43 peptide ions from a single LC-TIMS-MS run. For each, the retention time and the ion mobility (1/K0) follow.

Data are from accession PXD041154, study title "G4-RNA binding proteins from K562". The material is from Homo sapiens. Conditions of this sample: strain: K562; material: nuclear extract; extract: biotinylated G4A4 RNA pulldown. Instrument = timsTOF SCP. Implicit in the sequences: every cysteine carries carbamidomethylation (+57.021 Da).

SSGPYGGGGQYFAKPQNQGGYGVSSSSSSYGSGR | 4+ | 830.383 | 17.2 min | 1.079
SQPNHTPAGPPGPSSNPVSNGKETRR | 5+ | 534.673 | 10.1 min | 0.816
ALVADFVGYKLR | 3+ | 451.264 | 29.8 min | 0.779
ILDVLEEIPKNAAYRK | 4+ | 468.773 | 28.5 min | 0.770
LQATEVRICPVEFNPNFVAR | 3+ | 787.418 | 31.9 min | 0.913
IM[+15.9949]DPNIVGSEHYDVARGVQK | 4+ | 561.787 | 19.2 min | 0.862
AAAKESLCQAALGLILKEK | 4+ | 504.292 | 34.3 min | 0.837
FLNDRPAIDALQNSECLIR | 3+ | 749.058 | 33.1 min | 0.888
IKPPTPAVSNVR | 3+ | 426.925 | 15.0 min | 0.749
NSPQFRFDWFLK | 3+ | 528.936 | 38.4 min | 0.746
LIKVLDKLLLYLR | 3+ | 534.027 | 41.8 min | 0.809
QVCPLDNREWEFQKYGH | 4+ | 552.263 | 24.6 min | 0.823
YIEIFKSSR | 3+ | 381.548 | 21.3 min | 0.744
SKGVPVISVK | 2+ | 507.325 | 15.5 min | 0.861
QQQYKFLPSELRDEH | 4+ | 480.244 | 22.3 min | 0.777
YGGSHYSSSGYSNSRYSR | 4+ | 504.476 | 11.2 min | 0.821
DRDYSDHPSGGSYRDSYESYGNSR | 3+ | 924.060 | 14.6 min | 0.984
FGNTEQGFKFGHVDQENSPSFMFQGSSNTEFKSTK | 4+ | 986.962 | 28.2 min | 1.119
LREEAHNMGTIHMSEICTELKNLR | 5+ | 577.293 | 27.1 min | 0.898
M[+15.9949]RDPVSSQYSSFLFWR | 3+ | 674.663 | 36.2 min | 0.830
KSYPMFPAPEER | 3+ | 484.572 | 20.9 min | 0.757
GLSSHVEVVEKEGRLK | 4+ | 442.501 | 15.3 min | 0.708
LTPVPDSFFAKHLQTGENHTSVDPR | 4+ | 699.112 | 24.3 min | 0.980
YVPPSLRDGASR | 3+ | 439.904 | 14.9 min | 0.729
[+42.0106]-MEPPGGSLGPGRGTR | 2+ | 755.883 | 19.9 min | 0.987
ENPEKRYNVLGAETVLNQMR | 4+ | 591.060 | 27.9 min | 0.869
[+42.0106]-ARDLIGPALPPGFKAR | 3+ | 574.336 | 29.2 min | 0.843
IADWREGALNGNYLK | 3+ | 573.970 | 26.4 min | 0.823
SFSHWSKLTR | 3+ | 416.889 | 15.9 min | 0.739
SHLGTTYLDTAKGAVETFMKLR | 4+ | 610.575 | 39.0 min | 0.879
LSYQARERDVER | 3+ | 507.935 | 11.1 min | 0.777
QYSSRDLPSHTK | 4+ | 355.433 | 9.7 min | 0.693
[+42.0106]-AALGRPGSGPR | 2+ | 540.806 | 14.4 min | 0.861
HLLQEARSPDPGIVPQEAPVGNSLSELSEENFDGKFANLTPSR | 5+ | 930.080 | 33.5 min | 1.106
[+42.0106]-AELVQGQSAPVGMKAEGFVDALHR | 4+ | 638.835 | 34.2 min | 0.905
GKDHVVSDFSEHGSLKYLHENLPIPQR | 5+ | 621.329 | 24.1 min | 0.899
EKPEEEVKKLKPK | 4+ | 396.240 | 10.9 min | 0.703
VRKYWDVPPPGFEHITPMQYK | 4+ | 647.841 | 26.8 min | 0.918
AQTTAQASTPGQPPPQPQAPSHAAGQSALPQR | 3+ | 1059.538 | 15.5 min | 1.068
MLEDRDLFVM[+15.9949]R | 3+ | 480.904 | 23.9 min | 0.725
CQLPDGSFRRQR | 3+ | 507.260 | 13.4 min | 0.759
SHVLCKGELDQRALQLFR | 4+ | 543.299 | 25.3 min | 0.858
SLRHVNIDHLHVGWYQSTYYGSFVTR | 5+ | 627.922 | 28.2 min | 0.921